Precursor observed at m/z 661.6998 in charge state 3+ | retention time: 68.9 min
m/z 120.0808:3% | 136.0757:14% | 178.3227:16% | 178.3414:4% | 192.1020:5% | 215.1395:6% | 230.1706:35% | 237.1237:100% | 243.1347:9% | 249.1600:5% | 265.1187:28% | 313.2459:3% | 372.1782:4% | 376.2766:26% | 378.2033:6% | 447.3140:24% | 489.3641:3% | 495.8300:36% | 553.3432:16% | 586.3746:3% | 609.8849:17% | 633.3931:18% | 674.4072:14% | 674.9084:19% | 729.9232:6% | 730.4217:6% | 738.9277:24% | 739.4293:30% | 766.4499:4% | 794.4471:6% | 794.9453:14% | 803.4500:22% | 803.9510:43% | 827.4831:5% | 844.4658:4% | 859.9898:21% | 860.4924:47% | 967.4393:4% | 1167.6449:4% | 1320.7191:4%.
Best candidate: TYLEEELDK[TMT6plex]WAK[TMT6plex]
Confidence: 0.99
Chemical formula: C86[13C]8H145N17[15N]2O27
Calculated mass: 1982.0766 Da
Precursor mass error: +0.5 ppm
Matched intensity: 81%
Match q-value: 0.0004
Protein's organism: Homo sapiens
Observed mass: 1982.078 Da
Assignments:
m/z 120.0808:3% (unknown) | 136.0757:14% (Y immonium) | 178.3227:16% (unknown) | 178.3414:4% (unknown) | 192.1020:5% (unknown) | 215.1395:6% (int LE-CO) | 230.1706:35% (intact tag) | 237.1237:100% (a2) | 243.1347:9% (int LE) | 249.1600:5% (unknown) | 265.1187:28% (b2) | 313.2459:3% (unknown) | 372.1782:4% (int LEE) | 376.2766:26% (y1) | 378.2033:6% (b3) | 447.3140:24% (y2) | 489.3641:3% (unknown) | 495.8300:36% (y4++) | 553.3432:16% (y5++) | 586.3746:3% (int LDK[TMT6plex]) | 609.8849:17% (y6++) | 633.3931:18% (y3) | 674.4072:14% (y7++) | 674.9084:19% (y7++ isotope) | 729.9232:6% (y8-H2O++) | 730.4217:6% (y8-NH3++) | 738.9277:24% (y8++) | 739.4293:30% (y8++ isotope) | 766.4499:4% (unknown) | 794.4471:6% (y9-H2O++) | 794.9453:14% (unknown) | 803.4500:22% (y9++) | 803.9510:43% (y9++ isotope) | 827.4831:5% (unknown) | 844.4658:4% (unknown) | 859.9898:21% (y10++) | 860.4924:47% (unknown) | 967.4393:4% (unknown) | 1167.6449:4% (unknown) | 1320.7191:4% (unknown).

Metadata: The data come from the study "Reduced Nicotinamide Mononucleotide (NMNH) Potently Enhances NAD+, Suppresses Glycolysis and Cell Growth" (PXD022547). This one is from Homo sapiens. Experimental condition: material: cultured cells. The peptides result from digestion with trypsin. Instrument = Orbitrap Fusion Lumos; fragmentation = HCD.